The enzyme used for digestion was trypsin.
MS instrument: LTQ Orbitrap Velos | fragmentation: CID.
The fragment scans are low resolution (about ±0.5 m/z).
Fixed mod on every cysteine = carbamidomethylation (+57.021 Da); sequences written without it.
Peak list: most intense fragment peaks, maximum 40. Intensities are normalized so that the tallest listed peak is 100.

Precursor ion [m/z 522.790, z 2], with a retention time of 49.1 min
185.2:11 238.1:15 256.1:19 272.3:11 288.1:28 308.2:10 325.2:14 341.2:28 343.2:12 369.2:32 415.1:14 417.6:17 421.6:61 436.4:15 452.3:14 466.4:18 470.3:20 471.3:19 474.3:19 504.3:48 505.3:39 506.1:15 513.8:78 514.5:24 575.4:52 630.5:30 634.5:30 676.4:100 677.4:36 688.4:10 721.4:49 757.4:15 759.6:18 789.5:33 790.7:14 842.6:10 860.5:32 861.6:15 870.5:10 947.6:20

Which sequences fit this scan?
#1 PSALTASEIR, almost certain

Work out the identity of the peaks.
mz,ion
504.3,y4+
575.4,y5+ +A
676.4,y6+ +T
789.5,y7+ +L
860.5,y8+ +A
947.6,y9+ +S
474.3,y9++
185.2,b2+ +PS
256.1,b3+ +A
369.2,b4+ +L
470.3,b5+ +T
757.4,b8+ +ASE
870.5,b9+ +I
238.1,b3-H2O+
452.3,b5-H2O+
341.2,a4+
288.1,y2+ or y5++
513.8,precursor-H2O++
677.4,y6+ iso1
790.7,y7+ iso1
861.6,y8+ iso1

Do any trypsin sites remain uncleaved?
None.

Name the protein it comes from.
Alanine--tRNA ligase (alaS, Q1D084), residues 2 to 11.

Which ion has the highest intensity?
For m/z 676.4, the assignment is y6+: the last 6 residues (TASEIR), charge 1+.